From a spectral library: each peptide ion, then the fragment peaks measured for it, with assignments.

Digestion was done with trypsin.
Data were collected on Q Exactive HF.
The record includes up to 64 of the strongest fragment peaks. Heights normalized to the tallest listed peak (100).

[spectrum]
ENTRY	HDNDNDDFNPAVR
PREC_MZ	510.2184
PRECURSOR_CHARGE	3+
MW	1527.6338
#mz, Intensity (%), Ion
120.08, 93, imm. F
129.10, 75, 
130.09, 12, 
136.08, 88, 
141.10, 10, internal PA-CO
144.14, 8, 
147.11, 18, 
169.10, 24, internal PA
171.08, 9, 
171.11, 14, internal AV
175.12, 63, y1
185.09, 10, 
189.09, 15, 
217.08, 35, 
253.09, 20, b2
255.41, 8, 
257.16, 16, y2-NH3
274.19, 13, y2
303.18, 13, 
345.22, 15, y3
349.12, 13, b3-H2O
425.25, 20, y4-NH3
442.28, 100, y4
447.24, 10, 
482.16, 15, b4
529.27, 74, 
556.32, 30, y5
567.29, 9, 
596.20, 10, b5
642.36, 10, 
703.40, 12, y6
767.05, 11, 
805.42, 17, 
826.26, 21, b7
Match confidence: confident